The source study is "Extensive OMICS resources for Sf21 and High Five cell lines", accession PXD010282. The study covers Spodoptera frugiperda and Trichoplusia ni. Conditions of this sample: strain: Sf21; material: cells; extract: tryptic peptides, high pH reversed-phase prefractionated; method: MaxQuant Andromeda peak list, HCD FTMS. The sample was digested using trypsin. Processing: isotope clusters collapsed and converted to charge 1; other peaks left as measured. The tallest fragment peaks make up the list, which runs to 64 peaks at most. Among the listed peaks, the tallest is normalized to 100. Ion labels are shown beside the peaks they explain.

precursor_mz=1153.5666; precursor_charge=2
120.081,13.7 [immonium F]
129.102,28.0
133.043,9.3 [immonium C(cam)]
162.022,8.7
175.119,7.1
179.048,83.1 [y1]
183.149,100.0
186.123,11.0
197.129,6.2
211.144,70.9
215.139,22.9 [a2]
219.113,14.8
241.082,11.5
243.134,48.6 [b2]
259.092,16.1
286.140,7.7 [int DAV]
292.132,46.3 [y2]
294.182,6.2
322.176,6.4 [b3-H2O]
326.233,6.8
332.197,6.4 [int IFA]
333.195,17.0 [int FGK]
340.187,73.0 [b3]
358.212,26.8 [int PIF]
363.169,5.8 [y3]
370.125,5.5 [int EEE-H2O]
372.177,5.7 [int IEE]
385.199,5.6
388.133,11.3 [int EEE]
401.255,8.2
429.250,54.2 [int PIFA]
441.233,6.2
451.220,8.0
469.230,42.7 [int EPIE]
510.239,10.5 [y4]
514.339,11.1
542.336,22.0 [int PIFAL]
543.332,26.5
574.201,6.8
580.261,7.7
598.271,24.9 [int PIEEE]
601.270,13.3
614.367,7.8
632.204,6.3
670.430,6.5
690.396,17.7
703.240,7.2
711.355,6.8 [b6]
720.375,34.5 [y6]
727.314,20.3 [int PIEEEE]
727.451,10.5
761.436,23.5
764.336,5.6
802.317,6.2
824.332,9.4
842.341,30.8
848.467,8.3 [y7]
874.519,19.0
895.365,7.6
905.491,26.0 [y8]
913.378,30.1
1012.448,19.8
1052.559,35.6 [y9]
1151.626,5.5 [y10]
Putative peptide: IEPIEEEEDAVFGKPIFALC[Carbamidomethyl] (firm, 98%)
Molecular formula: C105H160N22O34S
Theoretical neutral mass: 2305.1188 Da
Mass error: -0.1 ppm
Share of listed intensity explained: 54%
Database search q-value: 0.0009
Termini: one end was not made by the enzyme